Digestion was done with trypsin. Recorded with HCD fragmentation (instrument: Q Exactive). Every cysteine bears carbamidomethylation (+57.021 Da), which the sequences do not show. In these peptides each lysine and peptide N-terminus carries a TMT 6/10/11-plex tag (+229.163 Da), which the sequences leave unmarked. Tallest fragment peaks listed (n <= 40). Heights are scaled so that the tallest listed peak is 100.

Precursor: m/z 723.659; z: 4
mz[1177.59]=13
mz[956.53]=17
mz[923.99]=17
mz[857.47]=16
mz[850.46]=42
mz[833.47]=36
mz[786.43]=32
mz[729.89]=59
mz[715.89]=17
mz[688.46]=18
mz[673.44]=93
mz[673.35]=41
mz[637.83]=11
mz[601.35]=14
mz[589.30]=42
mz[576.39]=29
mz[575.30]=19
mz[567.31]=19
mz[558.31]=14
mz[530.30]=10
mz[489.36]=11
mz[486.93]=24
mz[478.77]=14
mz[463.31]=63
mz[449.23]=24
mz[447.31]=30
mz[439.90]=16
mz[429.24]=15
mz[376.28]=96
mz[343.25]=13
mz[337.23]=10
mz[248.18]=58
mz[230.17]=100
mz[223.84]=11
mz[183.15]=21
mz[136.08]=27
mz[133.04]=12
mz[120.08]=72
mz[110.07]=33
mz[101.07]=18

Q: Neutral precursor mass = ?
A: Take the m/z, subtract 1.00728, multiply what remains by 4, and you get 2890.607 Da.

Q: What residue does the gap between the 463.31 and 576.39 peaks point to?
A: Observed difference: 113.08. Matching residue: leucine or isoleucine (L/I). Residue mass: 113.08.

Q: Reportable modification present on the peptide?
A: Negative.

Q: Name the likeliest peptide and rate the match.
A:
  AEQPHTFHPALLQFLVCPLSK (confident, 99%)

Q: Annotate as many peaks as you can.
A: {"y1": 376.28, "y2": 463.31, "y3": 576.39, "y4": 673.44, "y4 2+": 337.23, "y5": 833.47, "b3": 558.31, "b8": 1177.59, "b8 2+": 589.30, "b9 2+": 637.83, "b10 2+": 673.35, "b10 3+": 449.23, "b11 2+": 729.89, "b11 3+": 486.93, "b12 2+": 786.43, "b13 2+": 850.46, "b13 3+": 567.31, "b14 2+": 923.99, "immonium Q": 101.07, "immonium H": 110.07, "immonium F": 120.08, "immonium C(cam)": 133.04, "tag ion": 230.17}